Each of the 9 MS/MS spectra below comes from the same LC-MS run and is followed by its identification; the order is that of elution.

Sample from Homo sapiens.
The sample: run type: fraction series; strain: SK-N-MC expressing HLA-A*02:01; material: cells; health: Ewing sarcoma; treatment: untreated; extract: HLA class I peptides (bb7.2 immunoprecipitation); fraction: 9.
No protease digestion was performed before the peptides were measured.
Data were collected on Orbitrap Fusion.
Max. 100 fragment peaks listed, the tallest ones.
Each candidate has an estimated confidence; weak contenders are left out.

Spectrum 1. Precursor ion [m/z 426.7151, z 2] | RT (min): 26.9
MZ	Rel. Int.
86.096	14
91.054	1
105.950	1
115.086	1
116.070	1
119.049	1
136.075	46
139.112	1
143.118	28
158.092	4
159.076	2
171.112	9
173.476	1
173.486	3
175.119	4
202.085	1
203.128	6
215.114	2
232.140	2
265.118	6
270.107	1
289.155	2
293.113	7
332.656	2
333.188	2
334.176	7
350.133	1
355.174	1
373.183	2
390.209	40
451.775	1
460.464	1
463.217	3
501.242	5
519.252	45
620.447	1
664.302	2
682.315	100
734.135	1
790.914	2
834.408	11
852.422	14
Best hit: GLYEGTGR
Conf.: 95%
Share of listed intensity explained: 89%; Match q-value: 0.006; Neutral mass: 851.416 Da
Peak assignments: 175.12: y1 +R, 232.14: y2 +G, 333.19: y3 +T, 390.21: y4 +G, 519.25: y5 +E, 682.32: y6 +Y, 171.11: b2 +GL, 334.18: b3 +Y, 463.22: b4 +E, 158.09: y1-NH3, 215.11: y2-NH3, 373.18: y4-NH3, 501.24: y5-H2O, 664.30: y6-H2O, 332.66: y6-H2O²⁺, 143.12: a2, 852.42: precursor, 159.08: internal-GT, 265.12: internal-YE-CO, 293.11: internal-YE, 350.13: internal-YEG, 86.10: imm. L/I, 136.08: imm. Y

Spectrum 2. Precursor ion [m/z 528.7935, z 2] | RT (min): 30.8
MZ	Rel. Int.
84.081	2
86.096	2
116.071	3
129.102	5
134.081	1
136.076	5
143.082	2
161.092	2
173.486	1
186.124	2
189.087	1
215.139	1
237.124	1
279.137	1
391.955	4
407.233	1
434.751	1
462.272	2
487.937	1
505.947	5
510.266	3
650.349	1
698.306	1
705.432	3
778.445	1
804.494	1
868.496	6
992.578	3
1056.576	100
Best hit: STYGKIKM[Oxidation]I
Conf.: 85%
Share of listed intensity explained: 79%; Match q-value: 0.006; Protein: RNA-binding protein with serine-rich domain 1 (RNPS1, Q15287); Protein positions: 182-190; Neutral mass: 1055.572 Da
Peak assignments: 279.14: y2 +M[Oxidation]I, 407.23: y3 +K, 705.43: y6 +GKI, 868.50: y7 +Y, 434.75: y7²⁺, 189.09: b2 +ST, 650.35: b6, 778.45: b7 +K, 215.14: y2-CH4SO, 804.49: y7-CH4SO, 161.09: a2, 1056.58: precursor, 84.08: imm. K-NH3, 86.10: imm. L/I, 136.08: imm. Y

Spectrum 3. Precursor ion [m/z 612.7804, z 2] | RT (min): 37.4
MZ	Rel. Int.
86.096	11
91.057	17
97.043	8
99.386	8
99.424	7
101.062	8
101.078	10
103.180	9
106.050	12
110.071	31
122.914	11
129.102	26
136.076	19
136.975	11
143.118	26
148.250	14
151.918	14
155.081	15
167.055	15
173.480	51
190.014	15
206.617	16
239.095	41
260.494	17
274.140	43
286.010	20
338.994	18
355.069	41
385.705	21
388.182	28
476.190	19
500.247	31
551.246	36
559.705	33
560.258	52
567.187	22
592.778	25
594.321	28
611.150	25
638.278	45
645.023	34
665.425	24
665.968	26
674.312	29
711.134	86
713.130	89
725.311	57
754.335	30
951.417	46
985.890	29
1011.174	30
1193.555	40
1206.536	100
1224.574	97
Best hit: GLSNQSSYGGPAS
Conf.: 98%
Share of listed intensity explained: 24%; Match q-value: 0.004; Neutral mass: 1223.546 Da
Peak assignments: 106.05: y1 +S, 274.14: y3 +PA, 388.18: y5 +GG, 551.25: y6 +Y, 638.28: y7 +S, 725.31: y8 +S, 500.25: b5, 674.31: b7 +SS, 951.42: b10 +YGG, 143.12: a2, 86.10: imm. L/I, 136.08: imm. Y

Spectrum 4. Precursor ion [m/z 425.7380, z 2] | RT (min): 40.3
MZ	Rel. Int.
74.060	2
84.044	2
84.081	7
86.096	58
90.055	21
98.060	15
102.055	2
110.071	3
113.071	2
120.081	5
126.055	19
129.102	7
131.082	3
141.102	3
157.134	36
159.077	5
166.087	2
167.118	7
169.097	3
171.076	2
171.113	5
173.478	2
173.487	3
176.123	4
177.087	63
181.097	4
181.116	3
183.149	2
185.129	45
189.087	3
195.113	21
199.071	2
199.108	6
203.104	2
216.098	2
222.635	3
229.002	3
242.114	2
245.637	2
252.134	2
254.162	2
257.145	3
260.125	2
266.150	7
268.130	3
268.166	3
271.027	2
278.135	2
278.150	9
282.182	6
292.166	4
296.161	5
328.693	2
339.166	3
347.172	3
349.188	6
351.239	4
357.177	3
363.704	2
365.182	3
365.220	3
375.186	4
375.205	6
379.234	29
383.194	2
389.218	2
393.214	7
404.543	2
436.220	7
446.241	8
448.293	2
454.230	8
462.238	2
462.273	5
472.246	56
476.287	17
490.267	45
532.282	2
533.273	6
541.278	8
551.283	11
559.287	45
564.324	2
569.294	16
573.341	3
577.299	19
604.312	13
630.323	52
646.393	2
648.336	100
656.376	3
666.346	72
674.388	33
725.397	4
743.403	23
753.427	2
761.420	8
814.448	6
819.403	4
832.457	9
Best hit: LAPPPPTSA
Conf.: 90%
Share of listed intensity explained: 72%; Neutral mass: 849.461 Da
Peak assignments: 90.06: y1 +A, 177.09: y2 +S, 278.14: y3 +T, 375.19: y4 +P, 472.25: y5 +P, 569.29: y6 +P, 666.35: y7 +P, 185.13: b2 +LA, 282.18: b3 +P, 379.23: b4 +P, 476.29: b5 +P, 573.34: b6 +P, 674.39: b7 +T, 761.42: b8 +S, 159.08: y2-H2O, 260.13: y3-H2O, 357.18: y4-H2O, 454.23: y5-H2O, 551.28: y6-H2O, 648.34: y7-H2O, 167.12: b2-H2O, 656.38: b7-H2O, 743.40: b8-H2O, 157.13: a2, 351.24: a4, 448.29: a5, 646.39: a7, 141.10: internal-AP-CO, 169.10: internal-AP, 171.08: internal-TS-H2O, 171.11: internal-PT-CO, 181.10: internal-PT-H2O, 189.09: internal-TS, 195.11: internal-PP, 199.11: internal-PT, 266.15: internal-APP, 278.15: internal-PPT-H2O, 292.17: internal-PPP, 296.16: internal-PPT, 383.19: internal-PPTS, 389.22: internal-PPPP, 393.21: internal-PPPT, 490.27: internal-PPPPT, 577.30: internal-PPPPTS, 74.06: imm. T, 86.10: imm. L/I

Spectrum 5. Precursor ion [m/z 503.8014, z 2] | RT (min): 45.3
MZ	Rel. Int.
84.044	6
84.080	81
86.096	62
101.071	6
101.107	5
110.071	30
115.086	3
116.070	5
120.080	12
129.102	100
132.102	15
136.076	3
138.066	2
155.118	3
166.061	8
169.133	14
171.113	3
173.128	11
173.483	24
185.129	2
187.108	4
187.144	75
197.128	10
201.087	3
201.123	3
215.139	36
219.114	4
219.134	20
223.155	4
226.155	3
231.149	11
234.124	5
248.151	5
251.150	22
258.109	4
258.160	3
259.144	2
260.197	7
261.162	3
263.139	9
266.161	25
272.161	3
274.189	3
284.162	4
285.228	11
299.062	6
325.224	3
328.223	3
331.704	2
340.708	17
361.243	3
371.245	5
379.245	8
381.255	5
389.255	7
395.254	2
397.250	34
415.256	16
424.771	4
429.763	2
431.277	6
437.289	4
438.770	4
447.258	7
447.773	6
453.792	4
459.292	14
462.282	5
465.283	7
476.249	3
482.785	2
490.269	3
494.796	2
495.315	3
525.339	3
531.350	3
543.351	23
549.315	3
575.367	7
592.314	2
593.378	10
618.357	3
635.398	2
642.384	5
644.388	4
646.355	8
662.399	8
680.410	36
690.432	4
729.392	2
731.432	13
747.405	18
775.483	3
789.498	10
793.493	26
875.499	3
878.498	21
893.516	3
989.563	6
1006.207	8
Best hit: KFAEGITKI
Conf.: 95%
Share of listed intensity explained: 25%; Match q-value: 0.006; Protein: Exosome RNA helicase MTR4 (MTREX, P42285); Protein positions: 1022-1030; Neutral mass: 1005.588 Da
Peak assignments: 132.10: y1 +I, 260.20: y2 +K, 361.24: y3 +T, 531.35: y5 +GI, 731.43: y7 +AE, 878.50: y8 +F, 476.25: b4, 646.36: b6 +GI, 747.41: b7 +T, 875.50: b8 +K, 642.38: y6-H2O, 258.16: b2-H2O, 259.14: b2-NH3, 729.39: b7-H2O, 101.11: a1, 618.36: a6, 494.80: precursor-H2O²⁺, 84.04: imm. E-H2O, 84.08: imm. K-NH3, 86.10: imm. L/I, 120.08: imm. F
Likely co-fragmented peptide: TLIHKPVSL (2+), giving 215.14: b2, 219.13: y2, 328.22: b3, 415.26: y4, 465.28: b4, 543.35: y5, 593.38: b5, 680.41: y6, 690.43: b6, 789.50: b7, 793.49: y7

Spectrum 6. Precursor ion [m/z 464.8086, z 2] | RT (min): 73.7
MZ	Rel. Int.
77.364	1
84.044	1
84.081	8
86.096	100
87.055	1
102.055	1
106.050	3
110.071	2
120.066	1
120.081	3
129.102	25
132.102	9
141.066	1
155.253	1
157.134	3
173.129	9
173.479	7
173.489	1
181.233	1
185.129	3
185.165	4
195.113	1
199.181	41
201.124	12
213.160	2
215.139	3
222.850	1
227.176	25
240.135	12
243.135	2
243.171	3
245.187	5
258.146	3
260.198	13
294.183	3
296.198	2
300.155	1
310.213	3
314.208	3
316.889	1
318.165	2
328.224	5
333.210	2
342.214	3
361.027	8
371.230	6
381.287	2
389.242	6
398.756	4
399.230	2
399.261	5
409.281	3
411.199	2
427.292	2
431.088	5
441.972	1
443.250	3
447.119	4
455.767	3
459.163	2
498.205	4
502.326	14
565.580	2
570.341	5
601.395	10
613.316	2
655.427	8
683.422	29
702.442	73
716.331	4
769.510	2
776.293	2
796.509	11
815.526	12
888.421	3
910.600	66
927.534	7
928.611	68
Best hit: LLTVIEKL
Conf.: 98%
Share of listed intensity explained: 65%; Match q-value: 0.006; Protein: Zinc finger protein 507 (ZNF507, Q8TCN5); Protein positions: 587-594; Neutral mass: 927.603 Da
Peak assignments: 132.10: y1 +L, 260.20: y2 +K, 389.24: y3 +E, 502.33: y4 +I, 601.40: y5 +V, 702.44: y6 +T, 815.53: y7 +L, 227.18: b2 +LL, 328.22: b3 +T, 427.29: b4 +V, 399.26: b7²⁺ +IEK, 243.17: y2-NH3, 371.23: y3-H2O, 310.21: b3-H2O, 409.28: b4-H2O, 199.18: a2, 928.61: precursor, 173.13: internal-TV-CO, 185.17: internal-VI-CO, 201.12: internal-TV, 213.16: internal-VI, 215.14: internal-LT, 240.14: internal-EK-H2O, 243.14: internal-IE, 258.15: internal-EK, 296.20: internal-LTV-H2O, 314.21: internal-LTV, 443.25: internal-TVIE, 84.04: imm. E-H2O, 84.08: imm. K-NH3, 86.10: imm. L/I, 102.06: imm. E

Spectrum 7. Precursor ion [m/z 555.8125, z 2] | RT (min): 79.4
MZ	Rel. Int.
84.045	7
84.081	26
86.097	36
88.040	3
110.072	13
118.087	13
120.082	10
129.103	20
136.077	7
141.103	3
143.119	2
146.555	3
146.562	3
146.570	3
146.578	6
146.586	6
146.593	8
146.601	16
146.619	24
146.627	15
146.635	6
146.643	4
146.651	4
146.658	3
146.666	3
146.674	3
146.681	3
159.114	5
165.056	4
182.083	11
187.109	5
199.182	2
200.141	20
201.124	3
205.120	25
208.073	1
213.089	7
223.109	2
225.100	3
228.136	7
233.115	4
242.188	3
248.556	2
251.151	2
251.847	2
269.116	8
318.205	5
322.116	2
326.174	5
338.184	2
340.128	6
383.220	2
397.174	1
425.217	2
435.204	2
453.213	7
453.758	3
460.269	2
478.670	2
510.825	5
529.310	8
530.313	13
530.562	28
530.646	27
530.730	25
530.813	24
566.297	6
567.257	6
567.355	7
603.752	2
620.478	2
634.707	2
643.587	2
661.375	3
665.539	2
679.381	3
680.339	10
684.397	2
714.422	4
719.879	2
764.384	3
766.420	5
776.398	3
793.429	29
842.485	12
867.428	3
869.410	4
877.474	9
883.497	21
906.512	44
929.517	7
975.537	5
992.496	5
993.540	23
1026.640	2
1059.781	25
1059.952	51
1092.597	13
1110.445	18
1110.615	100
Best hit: NIDSHLLLSV
Conf.: 95%
Share of listed intensity explained: 30%; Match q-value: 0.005; Protein: Sister chromatid cohesion protein PDS5 homolog B (PDS5B, Q9NTI5); Protein positions: 264-273; Neutral mass: 1109.610 Da
Peak assignments: 118.09: y1 +V, 205.12: y2 +S, 318.21: y3 +L, 883.50: y8, 228.14: b2 +NI, 567.26: b5 +DSH, 680.34: b6 +L, 793.43: b7 +L, 906.51: b8 +L, 453.76: b8²⁺, 993.54: b9 +S, 187.11: y2-H2O, 776.40: b7-NH3, 975.54: b9-H2O, 200.14: a2, 322.12: internal-DSH-H2O, 338.18: internal-SHL, 340.13: internal-DSH, 453.21: internal-IDSH, 86.10: imm. L/I, 88.04: imm. D, 110.07: imm. H
Likely co-fragmented peptide: KLPDIFQSY (2+), giving 182.08: y1, 242.19: b2, 269.12: y2, 397.17: y3, 567.36: b5, 714.42: b6, 842.49: b7, 869.41: y7, 929.52: b8

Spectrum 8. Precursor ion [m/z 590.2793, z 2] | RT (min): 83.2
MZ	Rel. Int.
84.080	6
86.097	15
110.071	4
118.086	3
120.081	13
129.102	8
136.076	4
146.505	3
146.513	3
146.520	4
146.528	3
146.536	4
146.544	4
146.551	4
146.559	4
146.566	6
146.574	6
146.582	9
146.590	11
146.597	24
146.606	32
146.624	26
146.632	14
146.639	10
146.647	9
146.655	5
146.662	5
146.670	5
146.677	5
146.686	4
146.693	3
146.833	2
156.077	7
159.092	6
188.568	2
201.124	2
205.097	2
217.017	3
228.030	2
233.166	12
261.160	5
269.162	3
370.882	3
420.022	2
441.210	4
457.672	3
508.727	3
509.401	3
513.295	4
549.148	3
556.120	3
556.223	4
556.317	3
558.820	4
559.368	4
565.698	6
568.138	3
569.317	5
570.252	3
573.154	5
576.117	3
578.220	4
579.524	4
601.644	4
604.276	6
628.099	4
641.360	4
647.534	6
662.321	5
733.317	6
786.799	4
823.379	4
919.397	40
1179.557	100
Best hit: FLWEYGDLH
Conf.: 98%
Share of listed intensity explained: 40%; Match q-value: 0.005; Protein: 5'-3' exonuclease PLD3 (PLD3, Q8IV08); Protein positions: 58-66; Neutral mass: 1178.544 Da
Peak assignments: 156.08: y1 +H, 269.16: y2 +L, 441.21: y4 +GD, 604.28: y5 +Y, 733.32: y6 +E, 919.40: y7 +W, 261.16: b2 +FL, 233.17: a2, 1179.56: precursor, 86.10: imm. L/I, 110.07: imm. H, 120.08: imm. F, 136.08: imm. Y, 159.09: imm. W

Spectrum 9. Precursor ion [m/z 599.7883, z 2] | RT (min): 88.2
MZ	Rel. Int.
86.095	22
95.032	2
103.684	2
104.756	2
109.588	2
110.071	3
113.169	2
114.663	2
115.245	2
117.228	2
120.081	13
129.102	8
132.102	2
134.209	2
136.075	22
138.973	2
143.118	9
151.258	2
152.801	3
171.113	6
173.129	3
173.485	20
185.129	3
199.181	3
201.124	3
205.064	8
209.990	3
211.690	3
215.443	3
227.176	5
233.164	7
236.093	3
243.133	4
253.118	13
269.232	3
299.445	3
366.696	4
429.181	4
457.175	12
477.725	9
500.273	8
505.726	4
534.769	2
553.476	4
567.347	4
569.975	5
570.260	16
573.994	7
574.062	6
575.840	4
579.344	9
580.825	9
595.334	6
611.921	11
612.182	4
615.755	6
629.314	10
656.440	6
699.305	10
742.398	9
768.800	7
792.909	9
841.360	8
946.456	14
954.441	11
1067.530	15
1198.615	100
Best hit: GLTDLEIGM[Oxidation]YA
Conf.: 95%
Share of listed intensity explained: 29%; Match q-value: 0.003; Neutral mass: 1197.562 Da
Peak assignments: 253.12: y2 +YA, 457.18: y4 +GM[Oxidation], 570.26: y5 +I, 699.31: y6 +E, 171.11: b2 +GL, 500.27: b5 +TDL, 629.31: b6 +E, 742.40: b7 +I, 946.46: b9 +GM[Oxidation], 143.12: a2, 86.10: imm. L/I, 136.08: imm. Y